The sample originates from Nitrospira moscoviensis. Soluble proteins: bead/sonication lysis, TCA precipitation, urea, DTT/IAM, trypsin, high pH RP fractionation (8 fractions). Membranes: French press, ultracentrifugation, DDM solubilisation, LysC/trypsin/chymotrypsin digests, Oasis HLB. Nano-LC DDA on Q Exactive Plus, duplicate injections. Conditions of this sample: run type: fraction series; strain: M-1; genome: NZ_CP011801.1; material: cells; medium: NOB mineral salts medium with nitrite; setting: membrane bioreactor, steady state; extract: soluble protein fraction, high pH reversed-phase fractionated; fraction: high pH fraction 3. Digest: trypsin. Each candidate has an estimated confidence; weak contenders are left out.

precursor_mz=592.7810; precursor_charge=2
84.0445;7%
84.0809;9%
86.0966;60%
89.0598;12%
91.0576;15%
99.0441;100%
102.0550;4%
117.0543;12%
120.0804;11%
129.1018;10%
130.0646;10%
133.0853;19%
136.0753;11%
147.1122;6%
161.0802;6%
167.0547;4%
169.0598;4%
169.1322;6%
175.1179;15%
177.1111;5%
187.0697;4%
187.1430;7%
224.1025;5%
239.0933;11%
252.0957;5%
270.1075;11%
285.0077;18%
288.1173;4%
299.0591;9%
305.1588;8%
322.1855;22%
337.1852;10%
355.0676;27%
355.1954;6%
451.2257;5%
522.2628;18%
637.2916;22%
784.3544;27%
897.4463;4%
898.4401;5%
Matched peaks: 84.0445 is imm(E-H2O), 86.0966 is imm(L/I), 102.0550 is a1, 120.0804 is imm(F), 169.0598 is b2-H2O, 175.1179 is y1, 187.0697 is b2, 270.1075 is b3-H2O, 288.1173 is b3, 305.1588 is y2-NH3, 322.1855 is y2, 451.2257 is y3, 522.2628 is y4, 637.2916 is y5, 784.3544 is y6, 897.4463 is y7
Suggested sequence: EGTLFDAEFR
Confidence: confident, 99%
Other contenders: n/a
Modifications: none | Intensity explained: 41% | Bond coverage: 8 of 9 | From protein: histidine kinase (NITMOv2_3271, A0A0K2GFN3) | Residues: 866-875